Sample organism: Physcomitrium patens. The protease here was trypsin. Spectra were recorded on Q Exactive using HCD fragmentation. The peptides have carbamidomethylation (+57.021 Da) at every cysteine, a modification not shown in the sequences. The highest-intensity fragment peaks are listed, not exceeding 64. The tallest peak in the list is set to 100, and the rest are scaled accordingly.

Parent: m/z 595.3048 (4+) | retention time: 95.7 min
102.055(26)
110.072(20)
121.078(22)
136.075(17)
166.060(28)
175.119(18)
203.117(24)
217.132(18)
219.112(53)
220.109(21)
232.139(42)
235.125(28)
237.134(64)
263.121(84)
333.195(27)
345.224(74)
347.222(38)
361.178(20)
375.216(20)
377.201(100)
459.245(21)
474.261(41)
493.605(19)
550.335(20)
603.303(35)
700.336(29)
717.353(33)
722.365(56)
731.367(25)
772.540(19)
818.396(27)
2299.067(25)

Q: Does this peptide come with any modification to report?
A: No modifications to list.

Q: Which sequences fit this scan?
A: VHTVLISTQHDETVTNEEIGR
Reliability: 99%

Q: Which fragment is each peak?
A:
m/z 345.224: y3
m/z 237.134: b2
m/z 722.365: b13-H2O++
m/z 232.139: y2
m/z 474.261: y4
m/z 603.303: y5
m/z 717.353: y6
m/z 700.336: y12++
m/z 818.396: y7
m/z 102.055: E immonium
m/z 731.367: b13++
m/z 459.245: y8++
m/z 550.335: b5
m/z 110.072: H immonium
m/z 175.119: y1

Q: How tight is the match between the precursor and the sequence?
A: From the calculated m/z, 595.3041, an error of +1.1 ppm follows.

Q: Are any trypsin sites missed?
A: No site was missed.

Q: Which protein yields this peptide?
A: S-adenosylmethionine synthase (LOC112272659, A0A2K1IWY7), residues 188 to 208 (not unique: other genes encoding it, 1).

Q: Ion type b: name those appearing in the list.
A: b2, b5 and b13.